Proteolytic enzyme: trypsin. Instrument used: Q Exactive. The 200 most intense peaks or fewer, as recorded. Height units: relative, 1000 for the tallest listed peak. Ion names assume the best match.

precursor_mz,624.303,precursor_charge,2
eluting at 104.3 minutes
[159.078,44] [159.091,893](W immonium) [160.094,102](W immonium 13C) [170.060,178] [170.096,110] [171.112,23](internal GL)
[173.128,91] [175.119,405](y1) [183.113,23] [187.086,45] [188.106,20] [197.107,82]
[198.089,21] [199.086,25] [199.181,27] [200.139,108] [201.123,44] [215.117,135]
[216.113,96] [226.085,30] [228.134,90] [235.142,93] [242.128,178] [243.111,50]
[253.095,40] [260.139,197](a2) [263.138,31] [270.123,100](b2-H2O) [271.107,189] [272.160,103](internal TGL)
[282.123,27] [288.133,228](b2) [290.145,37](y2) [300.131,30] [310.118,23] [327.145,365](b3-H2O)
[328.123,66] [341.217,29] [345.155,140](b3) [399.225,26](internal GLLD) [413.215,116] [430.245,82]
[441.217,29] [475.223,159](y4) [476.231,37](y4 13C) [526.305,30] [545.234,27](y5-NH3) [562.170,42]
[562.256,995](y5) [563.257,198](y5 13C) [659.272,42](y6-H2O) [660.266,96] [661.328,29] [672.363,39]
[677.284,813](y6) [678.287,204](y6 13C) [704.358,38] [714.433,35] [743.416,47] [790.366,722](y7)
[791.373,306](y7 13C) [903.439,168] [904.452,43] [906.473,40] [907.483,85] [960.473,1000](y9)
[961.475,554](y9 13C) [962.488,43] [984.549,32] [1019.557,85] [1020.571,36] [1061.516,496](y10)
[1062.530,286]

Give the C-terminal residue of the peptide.
R (arginine).

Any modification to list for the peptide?
No, none.

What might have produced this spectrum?
WTGLLDSGQDR
Est. probability: 0.99
Lower-ranked matches: none close

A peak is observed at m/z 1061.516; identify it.
m/z 1061.516: y10, the last 10 residues (TGLLDSGQDR), charge 1+.

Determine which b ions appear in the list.
b2 and b3.

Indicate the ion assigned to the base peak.
That peak, m/z 960.473, is y9: the last 9 residues (GLLDSGQDR), charge 1+.

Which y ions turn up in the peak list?
y1, y2, y4, y5, y6, y7, y9 and y10.